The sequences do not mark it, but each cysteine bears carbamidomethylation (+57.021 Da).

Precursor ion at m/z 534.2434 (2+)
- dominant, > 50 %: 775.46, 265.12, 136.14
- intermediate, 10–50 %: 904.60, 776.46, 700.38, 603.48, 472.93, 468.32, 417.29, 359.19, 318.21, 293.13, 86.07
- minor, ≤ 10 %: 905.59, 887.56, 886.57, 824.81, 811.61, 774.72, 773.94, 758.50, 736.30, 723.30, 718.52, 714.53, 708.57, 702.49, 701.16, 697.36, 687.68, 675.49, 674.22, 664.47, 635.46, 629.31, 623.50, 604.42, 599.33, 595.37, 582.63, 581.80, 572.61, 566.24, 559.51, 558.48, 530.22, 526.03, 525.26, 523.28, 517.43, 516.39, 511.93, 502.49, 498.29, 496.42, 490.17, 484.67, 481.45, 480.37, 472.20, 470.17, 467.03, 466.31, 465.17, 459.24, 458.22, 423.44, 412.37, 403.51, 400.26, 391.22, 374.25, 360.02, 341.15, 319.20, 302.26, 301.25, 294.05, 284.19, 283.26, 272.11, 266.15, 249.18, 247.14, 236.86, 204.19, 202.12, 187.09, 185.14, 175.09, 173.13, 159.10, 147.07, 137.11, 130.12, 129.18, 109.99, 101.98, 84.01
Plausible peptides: {"YEGDWVNGK": "99%"}
Modified residues: none; Formula: C48H66N12O16; Monoisotopic mass: 1066.4720 Da; Bonds covered: 7 of 8; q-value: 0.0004; Observed mass: 1066.472 Da
Fragment ions:
- 147.07: y1
- 204.19: y2
- 318.21: y3
- 417.29: y4
- 603.48: y5
- 775.46: y7
- 904.60: y8
- 293.13: b2
- 465.17: b4
- 129.18: y1-H2O
- 400.26: y4-NH3
- 700.38: y6-H2O
- 265.12: a2
- 159.10: immonium W
- 776.46: y7 M+1
- 905.59: y8 M+1

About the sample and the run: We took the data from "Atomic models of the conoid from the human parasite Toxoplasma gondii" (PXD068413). The sample derives from Toxoplasma gondii. Cryo-EM structures of the Toxoplasma gondii conoid complexes were determined and conoid proteins identified. Proteomics of isolated conoid preparations (gel-separated, pooled sections) supported protein identification; a single run is deposited. Proteins were subjected to digestion with trypsin. Analysis was carried out on Orbitrap Eclipse. Fragments were measured at unit resolution, so match them within 0.5 m/z.